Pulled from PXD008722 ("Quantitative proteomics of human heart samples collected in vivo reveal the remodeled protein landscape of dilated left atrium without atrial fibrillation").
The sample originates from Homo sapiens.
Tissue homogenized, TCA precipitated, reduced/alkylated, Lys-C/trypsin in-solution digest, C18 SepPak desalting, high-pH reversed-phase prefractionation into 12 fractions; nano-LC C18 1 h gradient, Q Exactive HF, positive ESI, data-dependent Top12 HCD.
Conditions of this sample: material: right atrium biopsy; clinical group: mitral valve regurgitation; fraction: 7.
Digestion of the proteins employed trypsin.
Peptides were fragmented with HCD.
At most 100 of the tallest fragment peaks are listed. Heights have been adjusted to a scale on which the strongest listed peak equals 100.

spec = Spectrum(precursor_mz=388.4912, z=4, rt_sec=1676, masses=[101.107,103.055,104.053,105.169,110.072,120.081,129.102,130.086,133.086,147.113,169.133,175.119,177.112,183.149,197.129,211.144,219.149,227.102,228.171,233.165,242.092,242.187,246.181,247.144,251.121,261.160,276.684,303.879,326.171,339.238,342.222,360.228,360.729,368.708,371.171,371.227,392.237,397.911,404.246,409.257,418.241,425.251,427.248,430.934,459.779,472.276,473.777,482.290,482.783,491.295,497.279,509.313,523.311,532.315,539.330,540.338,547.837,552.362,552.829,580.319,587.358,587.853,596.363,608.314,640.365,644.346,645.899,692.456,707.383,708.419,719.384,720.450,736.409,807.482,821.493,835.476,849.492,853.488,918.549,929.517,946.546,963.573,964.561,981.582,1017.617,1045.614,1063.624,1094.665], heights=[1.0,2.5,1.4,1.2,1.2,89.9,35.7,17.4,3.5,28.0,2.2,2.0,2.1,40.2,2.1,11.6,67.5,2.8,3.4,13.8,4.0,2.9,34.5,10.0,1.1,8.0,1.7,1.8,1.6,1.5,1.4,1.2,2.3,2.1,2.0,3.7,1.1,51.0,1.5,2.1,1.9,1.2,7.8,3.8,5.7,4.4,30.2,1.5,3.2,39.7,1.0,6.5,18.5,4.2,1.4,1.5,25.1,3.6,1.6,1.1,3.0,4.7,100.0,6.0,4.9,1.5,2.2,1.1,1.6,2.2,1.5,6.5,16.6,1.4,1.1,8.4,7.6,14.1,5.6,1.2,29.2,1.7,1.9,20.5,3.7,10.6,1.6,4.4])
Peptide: LFVPIKGRPAPEVK (0.99)
Modifications: none | Backbone bonds with an ion: 9 of 13 | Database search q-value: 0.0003 | From protein: Titin (TTN, Q8WZ42) | Species: Homo sapiens | Observed mass: 1549.936 Da
What each peak is: 596.36 y11^2, 120.08 Imm-F, 219.15 FV-28 internal, 397.91 y11^3, 183.15 PI-28 internal, 491.30 y9^2, 129.10 y1-18, 246.18 y2, 147.11 y1, 547.84 y10^2, 981.58 y9, 130.09 y1-17, 853.49 y8, 233.17 a2, 211.14 PI internal, 247.14 FV internal, 835.48 y8-18, 261.16 b2, 427.25 y8^2, 640.37 y6, 587.85 y11-17^2, 1094.67 y10, 472.28 y4, 430.93 y12^3, 552.36 PIKGR internal, 228.17 y2-18, 482.78 y9-17^2, 587.36 y11-18^2, 242.19 IK internal, 227.10 PE internal, 645.90 y12^2, 169.13 VP-28 internal, 197.13 VP internal, 418.24 y8-18^2, 964.56 y9-17, 963.57 y9-18, 326.17 PEV internal, 482.29 y9-18^2, 339.24 PIK internal, 540.34 b10^2, 342.22 KGR internal, 360.23 b3, 101.11 Imm-K